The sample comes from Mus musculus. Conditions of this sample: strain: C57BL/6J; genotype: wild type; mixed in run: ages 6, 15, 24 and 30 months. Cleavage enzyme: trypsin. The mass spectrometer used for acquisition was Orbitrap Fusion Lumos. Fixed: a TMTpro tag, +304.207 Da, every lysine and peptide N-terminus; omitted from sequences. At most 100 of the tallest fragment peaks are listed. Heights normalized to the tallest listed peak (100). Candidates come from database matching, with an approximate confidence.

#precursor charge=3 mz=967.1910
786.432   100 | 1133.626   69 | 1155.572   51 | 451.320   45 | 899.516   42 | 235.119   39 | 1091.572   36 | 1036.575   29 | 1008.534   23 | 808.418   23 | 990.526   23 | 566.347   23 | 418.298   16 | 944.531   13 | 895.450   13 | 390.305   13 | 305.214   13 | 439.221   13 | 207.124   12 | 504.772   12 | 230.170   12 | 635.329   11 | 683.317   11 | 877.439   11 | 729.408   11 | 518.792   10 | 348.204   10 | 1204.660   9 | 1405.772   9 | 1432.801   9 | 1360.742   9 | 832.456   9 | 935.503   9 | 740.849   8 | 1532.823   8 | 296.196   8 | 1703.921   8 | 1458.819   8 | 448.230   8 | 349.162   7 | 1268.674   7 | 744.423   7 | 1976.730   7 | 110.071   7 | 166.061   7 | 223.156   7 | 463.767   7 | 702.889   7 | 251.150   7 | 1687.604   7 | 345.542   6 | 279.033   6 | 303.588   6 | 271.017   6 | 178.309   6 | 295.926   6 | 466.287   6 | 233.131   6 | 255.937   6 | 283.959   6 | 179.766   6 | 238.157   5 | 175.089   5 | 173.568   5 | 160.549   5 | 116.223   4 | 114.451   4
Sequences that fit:
#1 LM[+15.9949]NESLM[+15.9949]LVTALNPHIGYDK (prob. 99%)
PTMs: oxidation on M2 and oxidation on M7; Chemical formula: C116[13C]14H213N27[15N]4O38S2; Calculated monoisotopic mass: 2898.5480 Da; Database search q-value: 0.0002; Observed mass: 2898.551 Da
Interpreted peaks:
ion	m/z
immonium H	110.071
int(PH-CO)	207.124
int(HI-CO)	223.156
int(PH)	235.119
int(HI)	251.150
tag ion	305.214
int(PHI)	348.204
int(NPH)	349.162
a1	390.305
b1	418.298
y1	451.320
y6²⁺	518.792
y2	566.347
int(PHIGYD)	683.317
y3	729.408
b4-CH4SO	744.423
y4	786.432
b4	808.418
b5-H2O	877.439
b5	895.450
y5	899.516
b6-CH4SO	944.531
b6-H2O	990.526
b6	1008.534
y6	1036.575
b7-CH4SO	1091.572
y7	1133.626
b7	1155.572
b8-CH4SO	1204.660
y9	1360.742